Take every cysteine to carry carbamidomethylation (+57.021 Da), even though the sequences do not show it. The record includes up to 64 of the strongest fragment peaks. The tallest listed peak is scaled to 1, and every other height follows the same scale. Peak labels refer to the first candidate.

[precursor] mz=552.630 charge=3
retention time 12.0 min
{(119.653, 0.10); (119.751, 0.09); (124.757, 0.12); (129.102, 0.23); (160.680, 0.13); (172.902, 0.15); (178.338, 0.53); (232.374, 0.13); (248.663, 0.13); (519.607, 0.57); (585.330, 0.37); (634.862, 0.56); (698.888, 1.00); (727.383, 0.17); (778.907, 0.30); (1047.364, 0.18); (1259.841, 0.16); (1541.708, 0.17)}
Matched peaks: 727.383 y7; 585.330 y11²⁺; 634.862 y12²⁺ +V; 698.888 y13²⁺ +Q; 778.907 y14²⁺ +C; 519.607 y14³⁺
Best match: VCQVTGKRPAVGNNR
Estimated confidence: very likely, 90%
Formula: C67H118N26O21S | Calculated mass: 1654.8686 Da | Cleavages seen: 5 of 14 | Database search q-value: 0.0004 | From protein: Large ribosomal subunit protein bL28 (rpmB, Q9KVC8) | Residues: 4-18 | Organism: Vibrio cholerae | Measured neutral mass: 1654.868 Da

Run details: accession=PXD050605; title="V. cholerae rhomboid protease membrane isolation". The sample derives from Vibrio cholerae O1 biovar El Tor str. N16961. The sample: strain: N16961; material: membrane fraction; fraction: gel band 10. Peptides were produced with trypsin as the protease. Run on Orbitrap Fusion Lumos.